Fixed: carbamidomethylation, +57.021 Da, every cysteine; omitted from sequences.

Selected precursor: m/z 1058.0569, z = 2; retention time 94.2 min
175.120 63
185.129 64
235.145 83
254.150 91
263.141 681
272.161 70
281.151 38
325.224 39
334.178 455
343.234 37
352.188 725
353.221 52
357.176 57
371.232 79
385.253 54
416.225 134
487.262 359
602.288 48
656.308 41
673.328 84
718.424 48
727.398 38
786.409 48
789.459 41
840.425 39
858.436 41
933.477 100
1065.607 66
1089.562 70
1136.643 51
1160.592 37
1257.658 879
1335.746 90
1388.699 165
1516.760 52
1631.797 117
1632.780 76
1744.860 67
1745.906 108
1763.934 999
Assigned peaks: y1 (175.120); b2 (185.129); b3-18 (254.150); b3 (272.161); a4 (343.234); b4-18 (353.221); int LDQ (357.176); b4 (371.232); y4 (416.225); y5 (487.262); y6 (602.288); y7-17 (656.308); y7 (673.328); b7 (727.398); y8 (786.409); b8-18 (840.425); b8 (858.436); y9 (933.477); y11 (1089.562); y12 (1160.592); y13 (1257.658); y14 (1388.699); y15 (1516.760); y16 (1631.797); y17 (1744.860)
Candidate peptides: {"LASVLDQMPAGVFIADAPSGR": "90%"}
Modifications: none; Molecular formula: C93H151N25O29S; Mass error: +7.7 ppm; Bonds covered: 16 of 20; Protein's organism: Myxococcus xanthus; Neutral mass: 2114.099 Da; Order taken from the database: L1-A2, G11-V12, P18-G20

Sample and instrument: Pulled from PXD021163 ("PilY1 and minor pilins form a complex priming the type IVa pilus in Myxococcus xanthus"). The sample under study is from Myxococcus xanthus DK 1622. The study asks how PilY1 and four minor pilins contribute to type IVa pilus extension in Myxococcus xanthus. Label-free proteomics was used on whole-cell extracts of cells grown on CTT agar and on pull-downs of tagged PilY1.3 or PilW3 against tagged GFP controls, to find interaction partners within the pilus machine. The sample: strain: DK1622 derivative. The digesting enzyme was trypsin. The instrument in this experiment was Q Exactive.